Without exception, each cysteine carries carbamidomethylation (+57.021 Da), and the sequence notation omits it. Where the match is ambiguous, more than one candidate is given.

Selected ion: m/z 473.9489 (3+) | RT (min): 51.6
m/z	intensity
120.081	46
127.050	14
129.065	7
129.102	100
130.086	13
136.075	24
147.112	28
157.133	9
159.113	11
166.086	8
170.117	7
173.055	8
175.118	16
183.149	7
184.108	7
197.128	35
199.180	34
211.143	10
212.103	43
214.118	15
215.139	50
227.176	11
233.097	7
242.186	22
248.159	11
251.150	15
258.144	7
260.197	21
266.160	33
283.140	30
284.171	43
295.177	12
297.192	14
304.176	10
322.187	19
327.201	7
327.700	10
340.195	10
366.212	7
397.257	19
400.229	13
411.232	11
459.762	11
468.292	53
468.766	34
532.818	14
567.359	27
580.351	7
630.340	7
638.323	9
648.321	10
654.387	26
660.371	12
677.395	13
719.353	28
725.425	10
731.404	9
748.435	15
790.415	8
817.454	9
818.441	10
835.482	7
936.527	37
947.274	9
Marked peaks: y1-H2O (129.10), y1-NH3 (130.09), y1 (147.11), a2 (215.14), internal-ASV (258.14), y2-H2O (266.16), internal-PNA (283.14), y2 (284.17), internal-ALH (322.19), y6²⁺ (327.70), internal-KPN (340.20), y3 (397.26), y8-H2O²⁺ (411.23), y9-H2O²⁺ (459.76), y4 (468.29), y9²⁺ (468.77), y10²⁺ (532.82), y5 (567.36), y11-H2O²⁺ (580.35), y6 (654.39), b6-H2O (677.40), y7 (725.43), b7-H2O (748.44), b8-H2O (835.48), y9 (936.53)
Assignment: ELLKPNASVALHK (confidence 0.99)
Formula: C64H110N18O18
Monoisotopic mass: 1418.8245 Da
Precursor error: +0.2 ppm
Explained intensity: 53%
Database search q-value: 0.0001
Protein: 26S proteasome regulatory subunit 6B (PSMC4, P43686)
Taxon: Homo sapiens

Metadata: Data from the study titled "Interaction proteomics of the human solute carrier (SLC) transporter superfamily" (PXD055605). This one is from Homo sapiens. Experimental condition: strain: HEK 293 Jump In T-REx; material: cells; genotype: overexpression of strep-HA-tagged SLC15A3; treatment: doxycycline induction; dose: 1 µg/mL doxycycline; time: 24 h induction; medium: high-glucose DMEM with 10% FBS; extract: StrepTactin affinity purification. Digested with trypsin. Run on Q Exactive, fragmented with HCD.